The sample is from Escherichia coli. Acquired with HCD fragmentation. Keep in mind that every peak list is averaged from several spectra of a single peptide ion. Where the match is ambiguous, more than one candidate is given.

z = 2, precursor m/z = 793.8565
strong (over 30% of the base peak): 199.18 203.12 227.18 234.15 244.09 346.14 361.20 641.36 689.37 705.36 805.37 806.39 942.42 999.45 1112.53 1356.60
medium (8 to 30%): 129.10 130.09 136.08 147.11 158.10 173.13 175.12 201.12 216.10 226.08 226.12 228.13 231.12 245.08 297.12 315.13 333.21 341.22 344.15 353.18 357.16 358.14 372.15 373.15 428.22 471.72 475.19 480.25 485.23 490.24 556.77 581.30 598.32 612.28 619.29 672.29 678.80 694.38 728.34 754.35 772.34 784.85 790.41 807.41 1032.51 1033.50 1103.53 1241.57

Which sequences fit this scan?
1) MVDELGHWEEWR	0.99

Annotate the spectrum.
y1 175.12
y2 361.20
y3 490.24
y4 619.29
y5 805.37
y6 942.42
y6(2+) 471.72
y7 999.45
y8 1112.53
y8(2+) 556.77
y9 1241.57
y10 1356.60
y10(2+) 678.80
y11(2+) 728.34
b2 231.12
b3 346.14
b4 475.19
y9-H2O(2+) 612.28
a2 203.12
prec-H2O(2+) 784.85
int DE 245.08
int VDE 344.15

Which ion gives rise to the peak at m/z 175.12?
You are looking at y1 at m/z 175.12, which corresponds to the last residue (R), charge 1+.

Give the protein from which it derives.
Uncharacterized electron transport protein YkgF (ykgF, P77536), residues 41 to 52.

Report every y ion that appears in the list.
y1, y2, y3, y4, y5, y6, y7, y8, y9, y10 and y11.